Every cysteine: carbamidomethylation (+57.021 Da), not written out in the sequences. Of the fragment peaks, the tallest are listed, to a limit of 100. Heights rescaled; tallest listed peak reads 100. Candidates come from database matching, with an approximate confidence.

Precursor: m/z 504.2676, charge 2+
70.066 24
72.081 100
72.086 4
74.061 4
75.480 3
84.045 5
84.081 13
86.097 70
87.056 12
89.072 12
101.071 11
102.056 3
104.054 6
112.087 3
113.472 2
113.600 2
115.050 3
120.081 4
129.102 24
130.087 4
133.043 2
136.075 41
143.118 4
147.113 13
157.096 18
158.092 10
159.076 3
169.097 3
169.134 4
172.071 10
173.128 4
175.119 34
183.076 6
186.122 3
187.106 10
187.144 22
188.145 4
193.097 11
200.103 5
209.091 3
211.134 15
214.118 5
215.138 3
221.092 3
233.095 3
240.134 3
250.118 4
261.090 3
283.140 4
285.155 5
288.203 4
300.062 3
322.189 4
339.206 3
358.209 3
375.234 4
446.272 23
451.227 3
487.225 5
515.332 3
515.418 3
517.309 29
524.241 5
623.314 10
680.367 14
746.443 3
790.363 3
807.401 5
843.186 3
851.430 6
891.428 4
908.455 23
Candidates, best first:
- VGGNYAASLR (confidence 99%)
Mods: none
Elemental formula: C43H70N14O14
Calculated monoisotopic mass: 1006.5196 Da
Precursor mass error: +1.0 ppm
Bonds covered: 9 of 9
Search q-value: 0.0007
Residues the ladder does not order: none
Annotated peaks:
imm(V)	72.081
imm(L/I)	86.097
imm(N)	87.056
imm(R-NH3)	112.087
internal GG	115.050
a2+	129.102
imm(Y)	136.075
b2+	157.096
y1-NH3+	158.092
internal AS	159.076
internal GN	172.071
y1+	175.119
a3+	186.122
b3+	214.118
y2+	288.203
y3-NH3+	358.209
y3+	375.234
y4+	446.272
y5+	517.309
y6+	680.367
y8+	851.430
y9-NH3+	891.428
y9+	908.455

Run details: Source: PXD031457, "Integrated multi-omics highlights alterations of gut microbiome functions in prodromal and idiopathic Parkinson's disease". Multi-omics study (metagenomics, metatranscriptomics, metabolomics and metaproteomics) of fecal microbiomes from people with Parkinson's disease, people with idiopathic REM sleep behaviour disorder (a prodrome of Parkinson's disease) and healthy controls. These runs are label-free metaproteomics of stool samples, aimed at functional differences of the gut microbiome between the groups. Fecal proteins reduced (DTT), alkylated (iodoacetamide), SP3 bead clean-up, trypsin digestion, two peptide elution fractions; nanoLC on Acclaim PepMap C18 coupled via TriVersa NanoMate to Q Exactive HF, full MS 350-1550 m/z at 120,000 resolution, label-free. Conditions of this sample: organism: human gut metagenome; material: feces. Peptides were produced with trypsin as the protease. These spectra were measured on Q Exactive HF.